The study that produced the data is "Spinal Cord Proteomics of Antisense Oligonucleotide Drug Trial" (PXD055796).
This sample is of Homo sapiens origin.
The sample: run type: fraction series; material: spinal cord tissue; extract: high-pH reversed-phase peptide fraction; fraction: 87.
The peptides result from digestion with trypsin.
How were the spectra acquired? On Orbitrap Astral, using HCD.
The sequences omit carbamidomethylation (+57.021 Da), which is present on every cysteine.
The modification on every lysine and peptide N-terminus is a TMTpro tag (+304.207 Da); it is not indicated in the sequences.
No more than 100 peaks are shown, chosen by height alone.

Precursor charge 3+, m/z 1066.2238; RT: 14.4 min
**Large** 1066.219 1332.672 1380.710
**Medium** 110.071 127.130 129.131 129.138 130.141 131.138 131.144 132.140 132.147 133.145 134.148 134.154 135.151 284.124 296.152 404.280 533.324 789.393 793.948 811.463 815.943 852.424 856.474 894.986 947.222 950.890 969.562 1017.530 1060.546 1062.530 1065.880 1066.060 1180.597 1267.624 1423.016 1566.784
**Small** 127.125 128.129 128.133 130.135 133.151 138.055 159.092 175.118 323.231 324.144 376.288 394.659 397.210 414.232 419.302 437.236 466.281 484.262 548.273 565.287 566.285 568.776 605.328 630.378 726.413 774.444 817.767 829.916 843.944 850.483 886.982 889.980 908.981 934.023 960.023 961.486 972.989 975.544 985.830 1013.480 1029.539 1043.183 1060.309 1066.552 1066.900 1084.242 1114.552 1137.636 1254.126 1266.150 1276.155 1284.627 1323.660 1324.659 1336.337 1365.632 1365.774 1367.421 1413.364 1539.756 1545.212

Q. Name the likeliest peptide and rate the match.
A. VEPPELPADLQHWISYNEASSQLLR
Estimated confidence: 99%

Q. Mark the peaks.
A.
175.118,y(1)
774.444,y(7)
1017.530,y(9)
1180.597,y(10)
1267.624,y(11)
1380.710,y(12)
1566.784,y(13)
852.424,y(14)^2+
972.989,y(16)^2+
1114.552,y(19)^2+
1332.672,y(23)^2+
404.280,b(1)
533.324,b(2)
630.378,b(3)
856.474,b(5)
969.562,b(6)
1137.636,b(8)
1365.774,b(10)
815.943,b(12)^2+
908.981,b(13)^2+
1323.660,y(23)-H2O^2+
376.288,a(1)
1060.546,parent-NH3^3+
1066.219,parent^3+
284.124,internal PAD
296.152,internal HW-CO
324.144,internal HW
437.236,internal PPEL
565.287,internal LQHW
605.328,internal PPELPA
110.071,imm. H
159.092,imm. W
127.125,tag reporter
127.130,tag reporter
128.129,tag reporter
128.133,tag reporter
129.131,tag reporter
129.138,tag reporter
130.135,tag reporter
130.141,tag reporter
131.138,tag reporter
131.144,tag reporter
132.140,tag reporter
132.147,tag reporter
133.145,tag reporter
133.151,tag reporter
134.148,tag reporter
134.154,tag reporter
135.151,tag reporter
1066.552,parent^3+ iso1

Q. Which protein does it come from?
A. Protein THEM6 (THEM6, Q8WUY1), residues 172 to 196.

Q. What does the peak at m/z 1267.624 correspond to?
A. m/z 1267.624, ion y(11), the last 11 residues (SYNEASSQLLR), charge 1+.

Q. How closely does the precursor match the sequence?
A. The calculated m/z comes out at 1066.2248, for an error of -0.9 ppm.

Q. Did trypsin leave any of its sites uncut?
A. No missed sites.